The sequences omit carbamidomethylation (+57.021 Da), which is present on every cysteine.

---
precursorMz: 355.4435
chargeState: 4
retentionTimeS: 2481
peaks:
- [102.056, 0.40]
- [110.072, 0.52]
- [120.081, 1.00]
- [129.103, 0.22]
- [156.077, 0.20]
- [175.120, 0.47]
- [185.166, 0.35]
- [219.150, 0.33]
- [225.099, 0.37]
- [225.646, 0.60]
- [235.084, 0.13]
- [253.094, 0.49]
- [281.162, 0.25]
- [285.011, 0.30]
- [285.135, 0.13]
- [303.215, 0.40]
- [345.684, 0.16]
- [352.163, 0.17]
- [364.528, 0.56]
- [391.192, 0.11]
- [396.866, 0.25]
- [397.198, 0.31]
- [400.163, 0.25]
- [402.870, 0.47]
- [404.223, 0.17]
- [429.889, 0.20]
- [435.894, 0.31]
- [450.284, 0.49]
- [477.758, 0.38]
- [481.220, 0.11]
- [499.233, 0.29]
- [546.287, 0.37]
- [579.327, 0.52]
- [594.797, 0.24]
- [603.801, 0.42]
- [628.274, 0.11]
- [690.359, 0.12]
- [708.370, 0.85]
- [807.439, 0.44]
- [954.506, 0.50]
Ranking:
  LVS[Formyl]HFVEEFKR, probability 0.60
  [Formyl]-LVSHFVEEFKR, probability 0.25
Source protein: Heat shock 70 kDa protein 1-like (HSPA1L, P34931); Species: Homo sapiens; Observed mass: 1417.745 Da
Peak annotations, assuming the first: immonium E (102.056); immonium H (110.072); immonium F (120.081); y(1) (175.120); a(2) (185.166); int. S[Formyl]H-CO (225.099); y(3)^2+ (225.646); int. S[Formyl]H-H2O (235.084); int. S[Formyl]H (253.094); y(4)-H2O^2+ (281.162); int. HF (285.135); y(2) (303.215); y(5)-H2O^2+ (345.684); int. VS[Formyl]H (352.163); y(8)^3+ (364.528); int. S[Formyl]HF (400.163); y(9)^3+ (402.870); y(6)^2+ (404.223); y(10)^3+ (435.894); y(3) (450.284); y(7)^2+ (477.758); int. VS[Formyl]HF (499.233); y(8)^2+ (546.287); y(4) (579.327); y(9)-H2O^2+ (594.797); y(9)^2+ (603.801); y(5)-H2O (690.359); y(5) (708.370); y(6) (807.439); y(7) (954.506)

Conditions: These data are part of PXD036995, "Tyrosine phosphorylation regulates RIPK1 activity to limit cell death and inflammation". Derived from Homo sapiens. The study asks how tyrosine phosphorylation of RIPK1 regulates TNF-induced cell death and inflammation. For the proteomics part, Flag-tagged human RIPK1 was overexpressed in HEK293T cells and immunoprecipitated to identify associated proteins, including candidate kinases, by LC-MS/MS of excised gel bands. Sample details: strain: HEK293T; material: cells; genotype: overexpression of Flag-tagged human RIPK1; treatment: anti-Flag pull-down of Flag-RIPK1; extract: anti-Flag immunoprecipitate, in-gel tryptic digest. The proteins were cleaved with trypsin. How were the spectra acquired? On Orbitrap Fusion, using HCD.